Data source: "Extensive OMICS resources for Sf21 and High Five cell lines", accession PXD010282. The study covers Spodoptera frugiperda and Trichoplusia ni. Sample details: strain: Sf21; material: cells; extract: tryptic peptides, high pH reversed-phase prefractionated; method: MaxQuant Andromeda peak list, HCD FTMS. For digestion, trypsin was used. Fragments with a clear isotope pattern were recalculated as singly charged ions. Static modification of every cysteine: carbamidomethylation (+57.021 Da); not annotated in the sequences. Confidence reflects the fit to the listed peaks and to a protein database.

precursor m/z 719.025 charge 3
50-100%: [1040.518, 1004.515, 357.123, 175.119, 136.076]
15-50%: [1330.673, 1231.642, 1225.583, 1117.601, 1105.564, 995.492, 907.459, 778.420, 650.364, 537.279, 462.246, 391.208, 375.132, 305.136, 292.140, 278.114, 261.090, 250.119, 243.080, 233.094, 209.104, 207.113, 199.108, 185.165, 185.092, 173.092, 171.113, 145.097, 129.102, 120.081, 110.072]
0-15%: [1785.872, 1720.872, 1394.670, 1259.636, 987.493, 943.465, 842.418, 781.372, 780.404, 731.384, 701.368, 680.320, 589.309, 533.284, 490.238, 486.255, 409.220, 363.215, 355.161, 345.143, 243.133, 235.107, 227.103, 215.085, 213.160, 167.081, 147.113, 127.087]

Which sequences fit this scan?
ATPTPGHVAAM(+15.99)TPEQLQAYR, probability 98%

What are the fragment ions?
175.119 [y1], 409.220 [y3], 537.279 [y4], 650.364 [y5], 778.420 [y6], 907.459 [y7], 1004.515 [y8], 1105.564 [y9], 1394.670 [y12], 943.465 [y17²⁺], 173.092 [b2], 391.208 [y3-H2O], 987.493 [y8-NH3], 1259.636 [y11-CH4SO], 1330.673 [y12-CH4SO], 1720.872 [y16-CH4SO], 680.320 [b14-H2O²⁺], 145.097 [a2], 292.140 [int(PGH)], 355.161 [int(PEQ)], 462.246 [int(PGHVA)], 490.238 [int(PTPGH)], 533.284 [int(PGHVAA)], 589.309 [int(PTPGHV)], 110.072 [imm(H)], 136.076 [imm(Y)]

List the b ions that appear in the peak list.
b2.

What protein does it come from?
Splicing factor 3B subunit 1 (LOC118267312, A0A9R0E5H7, Spodoptera frugiperda), residues 393 to 412 (other genes whose proteins hold it: 3).

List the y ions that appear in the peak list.
y1, y3, y4, y5, y6, y7, y8, y9, y12 and y17.

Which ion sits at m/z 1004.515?
The ion y8 gives the peak at m/z 1004.515; it corresponds to the last 8 residues (PEQLQAYR), charge 1+.